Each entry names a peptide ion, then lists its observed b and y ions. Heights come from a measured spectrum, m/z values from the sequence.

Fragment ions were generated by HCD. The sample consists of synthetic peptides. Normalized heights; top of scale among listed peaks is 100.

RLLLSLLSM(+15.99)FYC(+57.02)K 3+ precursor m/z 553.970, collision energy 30
m/z 147.113: 8 y1
m/z 292.200: 1 b5 2+
m/z 307.143: 23 y2
m/z 348.742: 1 b6 2+
m/z 382.659: 2 y5 2+
m/z 383.277: 7 b3
m/z 426.175: 6 y6 2+
m/z 448.800: 5 b8 2+
m/z 470.207: 16 y3
m/z 482.717: 5 y7 2+
m/z 496.361: 10 b4
m/z 583.393: 52 b5
m/z 617.275: 28 y4
m/z 696.477: 100 b6
m/z 764.311: 15 y5
m/z 809.561: 20 b7
m/z 851.343: 60 y6
m/z 896.593: 2 b8
m/z 964.427: 17 y7
m/z 1043.628: 2 b9
m/z 1190.697: 1 b10

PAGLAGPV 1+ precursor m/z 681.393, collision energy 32
m/z 169.097: 22 b2
m/z 215.139: 72 y2
m/z 226.119: 100 b3
m/z 272.160: 34 y3
m/z 339.203: 99 b4
m/z 343.198: 17 y4
m/z 410.240: 92 b5
m/z 456.282: 6 y5
m/z 467.261: 55 b6
m/z 513.303: 10 y6
m/z 564.314: 8 b7
m/z 584.340: 5 y7

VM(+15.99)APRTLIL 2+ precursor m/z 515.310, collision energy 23
m/z 132.102: 31 y1
m/z 245.186: 25 y2
m/z 247.111: 55 b2
m/z 318.148: 24 b3
m/z 336.679: 2 b6 2+
m/z 393.221: 62 b7 2+
m/z 449.763: 99 b8 2+
m/z 465.776: 13 y8 2+
m/z 571.302: 1 b5
m/z 615.419: 1 y5
m/z 672.350: 3 b6
m/z 712.472: 46 y6
m/z 783.509: 100 y7
m/z 785.434: 79 b7
m/z 898.518: 56 b8
m/z 930.544: 12 y8

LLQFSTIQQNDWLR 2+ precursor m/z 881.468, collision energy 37
m/z 175.119: 52 y1
m/z 227.175: 46 b2
m/z 288.203: 17 y2
m/z 355.234: 45 b3
m/z 474.282: 100 y3
m/z 502.302: 6 b4
m/z 589.309: 14 y4
m/z 703.352: 21 y5
m/z 704.354: 5 y11 2+
m/z 831.411: 30 y6
m/z 959.469: 51 y7
m/z 1072.553: 30 y8
m/z 1173.601: 30 y9
m/z 1260.633: 55 y10
m/z 1407.702: 44 y11
m/z 1535.760: 7 y12

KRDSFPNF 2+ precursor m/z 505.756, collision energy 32
m/z 166.086: 20 y1
m/z 280.129: 12 y2
m/z 285.203: 3 b2
m/z 317.669: 8 b5 2+
m/z 366.195: 22 b6 2+
m/z 377.182: 33 y3
m/z 400.230: 8 b3
m/z 423.217: 21 b7 2+
m/z 487.262: 9 b4
m/z 634.331: 100 b5
m/z 845.426: 31 b7
m/z 882.410: 2 y7

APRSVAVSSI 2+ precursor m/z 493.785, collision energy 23
m/z 132.102: 25 y1
m/z 219.134: 59 y2
m/z 291.672: 1 b6 2+
m/z 306.166: 34 y3
m/z 341.206: 9 b7 2+
m/z 384.722: 10 b8 2+
m/z 405.234: 6 y4
m/z 428.238: 13 b9 2+
m/z 458.267: 1 y9 2+
m/z 476.271: 18 y5
m/z 511.299: 6 b5
m/z 582.336: 23 b6
m/z 681.404: 100 b7
m/z 768.436: 69 b8
m/z 855.468: 40 b9

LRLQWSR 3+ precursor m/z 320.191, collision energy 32
m/z 175.119: 100 y1
m/z 262.151: 76 y2
m/z 270.192: 58 b2
m/z 383.277: 8 b3
m/z 423.241: 7 y6 2+
m/z 448.230: 37 y3
m/z 511.335: 13 b4
m/z 576.289: 6 y4
m/z 689.373: 3 y5

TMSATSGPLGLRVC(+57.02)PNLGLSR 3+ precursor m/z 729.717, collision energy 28
m/z 175.119: 4 y1
m/z 233.095: 22 b2
m/z 320.127: 8 b3
m/z 391.165: 4 b4
m/z 586.322: 1 y10 2+
m/z 671.375: 7 y12 2+
m/z 756.436: 3 y7
m/z 776.443: 18 y14 2+
m/z 804.954: 41 y15 2+
m/z 848.470: 59 y16 2+
m/z 898.994: 85 y17 2+
m/z 916.467: 3 y8
m/z 934.512: 24 y18 2+
m/z 963.500: 2 b19 2+
m/z 978.028: 100 y19 2+
m/z 1043.548: 2 y20 2+